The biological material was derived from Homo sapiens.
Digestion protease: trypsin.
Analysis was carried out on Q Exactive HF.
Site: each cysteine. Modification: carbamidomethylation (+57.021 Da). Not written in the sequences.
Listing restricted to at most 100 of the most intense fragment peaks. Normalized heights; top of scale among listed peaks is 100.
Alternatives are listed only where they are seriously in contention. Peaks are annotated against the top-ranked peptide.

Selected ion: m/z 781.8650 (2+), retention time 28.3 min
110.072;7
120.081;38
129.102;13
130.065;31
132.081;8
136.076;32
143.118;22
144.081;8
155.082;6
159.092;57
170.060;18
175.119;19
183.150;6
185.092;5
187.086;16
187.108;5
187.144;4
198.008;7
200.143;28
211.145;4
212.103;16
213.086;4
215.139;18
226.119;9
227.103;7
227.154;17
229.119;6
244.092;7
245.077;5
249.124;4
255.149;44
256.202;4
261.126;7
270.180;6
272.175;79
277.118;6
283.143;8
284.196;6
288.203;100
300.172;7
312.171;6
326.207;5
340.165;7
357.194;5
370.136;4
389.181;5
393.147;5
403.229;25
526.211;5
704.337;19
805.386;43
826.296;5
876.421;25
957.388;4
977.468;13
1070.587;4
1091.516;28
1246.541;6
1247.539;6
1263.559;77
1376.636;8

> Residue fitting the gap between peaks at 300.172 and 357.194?
The gap equals 57.022 and corresponds to glycine (G), which has a residue mass of 57.021.

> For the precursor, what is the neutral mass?
The m/z less the proton mass (1.00728), all multiplied by 2, is 1561.715 Da.

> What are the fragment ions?
  175.119 y1 +R
  288.203 y2 +L
  403.229 y3 +D
  704.337 y5 +WD
  805.386 y6 +T
  876.421 y7 +A
  977.468 y8 +T
  1091.516 y9 +N
  1263.559 y11 +GD
  1376.636 y12 +L
  300.172 b2 +WL
  357.194 b3 +G
  1246.541 y11-17
  272.175 a2
  229.119 int DL
  159.092 immonium W
  1247.539 y11-17 iso1

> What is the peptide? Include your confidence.
WLGDNTATWDDLR
Estimated confidence: near certain, 99%

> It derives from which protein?
Maltase-glucoamylase (MGAM, O43451), residues 625 to 637.

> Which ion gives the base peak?
The ion y2 gives the peak at m/z 288.203; it corresponds to the last 2 residues (LR), charge 1+.

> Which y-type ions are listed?
y1, y2, y3, y5, y6, y7, y8, y9, y11 and y12.